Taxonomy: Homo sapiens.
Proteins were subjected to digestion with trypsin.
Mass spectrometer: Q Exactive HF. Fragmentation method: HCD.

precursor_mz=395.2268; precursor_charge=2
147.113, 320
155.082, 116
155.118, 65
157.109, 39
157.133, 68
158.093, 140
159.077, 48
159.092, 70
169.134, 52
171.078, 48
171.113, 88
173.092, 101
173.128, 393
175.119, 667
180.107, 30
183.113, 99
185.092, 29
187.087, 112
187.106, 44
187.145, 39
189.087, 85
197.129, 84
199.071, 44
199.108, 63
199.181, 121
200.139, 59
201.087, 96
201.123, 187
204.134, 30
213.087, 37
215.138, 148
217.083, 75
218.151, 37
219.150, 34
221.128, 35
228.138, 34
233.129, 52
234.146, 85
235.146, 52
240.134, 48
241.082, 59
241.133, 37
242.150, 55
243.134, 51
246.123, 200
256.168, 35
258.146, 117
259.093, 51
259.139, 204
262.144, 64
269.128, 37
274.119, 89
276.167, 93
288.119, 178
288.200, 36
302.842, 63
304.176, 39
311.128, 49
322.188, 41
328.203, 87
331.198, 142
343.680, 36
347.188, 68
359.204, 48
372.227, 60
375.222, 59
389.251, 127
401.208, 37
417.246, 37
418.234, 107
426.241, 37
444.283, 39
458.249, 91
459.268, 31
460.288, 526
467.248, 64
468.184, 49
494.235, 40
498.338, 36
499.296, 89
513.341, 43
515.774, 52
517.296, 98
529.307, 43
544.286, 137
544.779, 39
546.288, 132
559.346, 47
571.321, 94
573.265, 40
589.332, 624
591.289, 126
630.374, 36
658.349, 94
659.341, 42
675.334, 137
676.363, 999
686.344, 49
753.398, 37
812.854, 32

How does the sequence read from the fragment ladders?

In neutral form, the 2+ precursor at m/z 395.2268 has a mass of 788.439 Da.

In the y series, reading runs from the C-terminus and begins at water plus a proton (19.018):
y1 175.119: +156.101 = R
y2 276.167: +101.048 = T
y3 389.251: +113.084 = L/I
y4 460.288: +71.037 = A
y5 589.332: +129.044 = E
y6 676.363: +87.031 = S
Last y -> MH+ (whole peptide): 113.08 = L/I

b series, read from the N-terminus, starting from a proton (1.007):
b2 201.123: +200.116 = a gap consistent with L/I + S, or T + V
b4 401.208: +200.085 = a gap consistent with A + E
Last b ion to MH+ minus water: 370.23 = an open gap

For the matched peptide, LSEALTR, the calculated mass is 788.439 Da. The mass differences alone cannot distinguish L from I.

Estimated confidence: 99%
Marked peaks:
  157.109 y1-H2O
  158.093 y1-NH3
  173.092 int. EA-CO
  173.128 a2
  175.119 y1
  183.113 b2-H2O
  187.145 int. LT-CO
  189.087 int. SE-CO
  197.129 int. LT-H2O
  199.071 int. SE-H2O
  201.087 int. EA
  201.123 b2
  215.138 int. LT
  217.083 int. SE
  259.139 y2-NH3
  276.167 y2
  288.119 int. SEA
  372.227 y3-NH3
  389.251 y3
  401.208 b4
  460.288 y4
  571.321 y5-H2O
  589.332 y5
  658.349 y6-H2O
  659.341 y6-NH3
  676.363 y6